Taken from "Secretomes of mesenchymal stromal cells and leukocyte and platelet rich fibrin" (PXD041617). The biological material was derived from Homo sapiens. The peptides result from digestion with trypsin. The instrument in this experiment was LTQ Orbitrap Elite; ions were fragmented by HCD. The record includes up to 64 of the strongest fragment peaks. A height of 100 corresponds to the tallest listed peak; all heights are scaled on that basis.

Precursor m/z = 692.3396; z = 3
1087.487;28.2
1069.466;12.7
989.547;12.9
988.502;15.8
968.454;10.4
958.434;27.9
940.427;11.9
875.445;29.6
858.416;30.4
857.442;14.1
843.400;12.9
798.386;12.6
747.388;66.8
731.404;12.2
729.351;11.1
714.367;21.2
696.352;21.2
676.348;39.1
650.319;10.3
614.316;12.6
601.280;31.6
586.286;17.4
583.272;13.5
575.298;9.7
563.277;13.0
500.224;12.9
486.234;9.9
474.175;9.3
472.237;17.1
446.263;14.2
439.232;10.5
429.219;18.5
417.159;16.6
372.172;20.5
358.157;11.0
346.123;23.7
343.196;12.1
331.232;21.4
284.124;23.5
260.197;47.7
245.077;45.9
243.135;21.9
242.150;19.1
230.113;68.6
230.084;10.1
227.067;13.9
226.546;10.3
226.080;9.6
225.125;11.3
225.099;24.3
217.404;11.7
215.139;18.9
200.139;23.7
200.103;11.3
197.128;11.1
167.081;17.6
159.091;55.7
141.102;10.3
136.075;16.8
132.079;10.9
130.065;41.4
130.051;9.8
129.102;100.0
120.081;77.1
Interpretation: TQLEELEDELQATEDAKL, probability 99%
Calculated monoisotopic mass: 2073.9954 Da | Mass error: +0.8 ppm | Explained intensity: 56% | Backbone bonds with an ion: 15 of 17 | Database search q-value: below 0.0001 | Observed mass: 2073.997 Da | Residues whose order the peaks leave open: T1-Q2, K17-L18
Fragment ions:
230.11,b(2)
747.39,y(7)
260.20,y(2)
245.08,internal ED
676.35,y(6)
601.28,b(5)
858.42,y(8)-17
875.45,y(8)
1087.49,b(9)
958.43,b(8)
200.14,internal AK
346.12,internal TED
243.14,internal LE
331.23,y(3)
714.37,b(6)
696.35,b(6)-18
242.15,internal QL
215.14,internal LE-28
429.22,y(8)-18(2+)
472.24,b(4)
417.16,internal ATED
446.26,y(4)
857.44,y(8)-18
227.07,internal ED-18
583.27,b(5)-18
843.40,b(7)
1069.47,b(9)-18
343.20,b(3)
940.43,b(8)-18
225.13,internal LE-18
200.10,internal QA
729.35,y(13)-17(2+)
575.30,y(5)